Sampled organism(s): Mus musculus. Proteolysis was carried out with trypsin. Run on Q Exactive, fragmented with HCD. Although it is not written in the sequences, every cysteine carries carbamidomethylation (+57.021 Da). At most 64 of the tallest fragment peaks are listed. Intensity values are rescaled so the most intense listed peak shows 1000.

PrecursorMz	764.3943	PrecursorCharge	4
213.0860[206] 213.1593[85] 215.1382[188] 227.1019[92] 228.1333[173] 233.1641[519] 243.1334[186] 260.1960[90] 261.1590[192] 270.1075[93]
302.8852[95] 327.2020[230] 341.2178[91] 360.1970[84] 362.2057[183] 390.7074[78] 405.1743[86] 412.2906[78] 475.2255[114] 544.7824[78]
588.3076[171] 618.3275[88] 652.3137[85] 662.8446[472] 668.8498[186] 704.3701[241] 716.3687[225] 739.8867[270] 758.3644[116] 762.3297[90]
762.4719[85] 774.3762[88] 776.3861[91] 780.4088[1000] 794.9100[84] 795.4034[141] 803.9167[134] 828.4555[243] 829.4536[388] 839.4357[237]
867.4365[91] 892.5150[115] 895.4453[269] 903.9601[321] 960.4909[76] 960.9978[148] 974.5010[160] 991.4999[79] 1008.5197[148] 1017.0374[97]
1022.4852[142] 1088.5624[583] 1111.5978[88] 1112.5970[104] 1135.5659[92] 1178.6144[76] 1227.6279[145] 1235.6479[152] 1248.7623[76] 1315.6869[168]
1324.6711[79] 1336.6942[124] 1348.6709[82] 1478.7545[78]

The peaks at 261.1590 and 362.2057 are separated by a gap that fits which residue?
The spacing of 101.0467 matches threonine (T), whose residue mass is 101.0477.

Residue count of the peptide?
A total of 28 residues.

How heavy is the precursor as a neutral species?
3053.548 Da, where the mass equals 4 times (m/z − 1.00728).

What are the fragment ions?
780.4088 [y6], 390.7074 [y6^2+], 895.4453 [y7 +D], 1008.5197 [y8 +I], 1178.6144 [y10 +GI], 1235.6479 [y11 +G], 618.3275 [y11^2+], 1336.6942 [y12 +T], 668.8498 [y12^2+], 704.3701 [y13^2+ +A], 1478.7545 [y14 +A], 739.8867 [y14^2+], 803.9167 [y15^2+ +Q], 839.4357 [y16^2+ +A], 903.9601 [y17^2+ +E], 960.4909 [y18^2+ +L], 1017.0374 [y19^2+ +L], 261.1590 [b2 +FI], 362.2057 [b3 +T], 588.3076 [b5 +PE], 776.3861 [b7 +ST], 1022.4852 [b9 +VM(+15.99)], 1135.5659 [b10 +L], 991.4999 [y8-NH3], 794.9100 [y15-H2O^2+], 795.4034 [y15-NH3^2+], 758.3644 [b7-H2O], 1324.6711 [b25-NH3^2+], 233.1641 [a2], 213.0860 [int(DP)], 215.1382 [int(IT)], 227.1019 [int(PE)], 228.1333 [int(GGI)], 243.1334 [int(LE)], 341.2178 [int(GGII)], 360.1970 [int(VM(+15.99)L)], 960.9978 [y18^2+ isotope]

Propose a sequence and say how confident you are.
FITPESTVM(+15.99)LLEAQAATGGIIDPHRNEK (99%)

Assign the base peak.
m/z 780.4088 is identified as y6, representing the last 6 residues (PHRNEK), charge 1+.

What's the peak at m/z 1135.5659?
m/z 1135.5659 is labelled b10, which refers to the first 10 residues (FITPESTVML), charge 1+.